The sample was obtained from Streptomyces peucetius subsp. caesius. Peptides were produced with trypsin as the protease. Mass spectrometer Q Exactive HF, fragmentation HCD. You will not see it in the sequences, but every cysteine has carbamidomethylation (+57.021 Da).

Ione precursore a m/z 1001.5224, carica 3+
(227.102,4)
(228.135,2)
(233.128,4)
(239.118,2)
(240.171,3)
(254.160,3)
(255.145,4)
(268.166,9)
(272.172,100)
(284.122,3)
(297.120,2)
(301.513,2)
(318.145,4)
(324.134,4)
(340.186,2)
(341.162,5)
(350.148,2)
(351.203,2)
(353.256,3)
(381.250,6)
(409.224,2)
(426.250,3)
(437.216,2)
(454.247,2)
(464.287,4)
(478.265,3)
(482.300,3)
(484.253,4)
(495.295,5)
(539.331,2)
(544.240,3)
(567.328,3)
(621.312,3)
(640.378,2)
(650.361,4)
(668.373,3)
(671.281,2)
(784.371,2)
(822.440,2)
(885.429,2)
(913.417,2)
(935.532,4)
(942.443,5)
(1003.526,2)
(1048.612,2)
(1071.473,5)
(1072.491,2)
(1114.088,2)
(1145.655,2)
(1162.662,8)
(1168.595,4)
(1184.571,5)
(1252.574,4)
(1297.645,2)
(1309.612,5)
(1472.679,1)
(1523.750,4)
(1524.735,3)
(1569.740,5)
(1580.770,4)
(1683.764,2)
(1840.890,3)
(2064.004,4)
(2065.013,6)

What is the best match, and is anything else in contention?
WPGILTPGLLNPYGPELLEGTYHPDPR
Certainty: 0.99

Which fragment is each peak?
272.17  y2
484.25  y4
621.31  y5
784.37  y6
885.43  y7
942.44  y8
1071.47  y9
1184.57  y10
1297.65  y11
1523.75  y13
1580.77  y14
1840.89  y16
341.16  b3
454.25  b4
567.33  b5
668.37  b6
822.44  b8
935.53  b9
1048.61  b10
1162.66  b11
254.16  y2-H2O
255.15  y2-NH3
650.36  b6-H2O
426.25  a4
539.33  a5
640.38  a6
227.10  internal-PE
228.14  internal-LN
268.17  internal-PGI
284.12  internal-GPE
318.15  internal-PYG
340.19  internal-PEL
350.15  internal-HPD
381.25  internal-PGIL
482.30  internal-PGILT
495.30  internal-PGLLN
544.24  internal-PYGPE

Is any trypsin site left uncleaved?
No site was missed.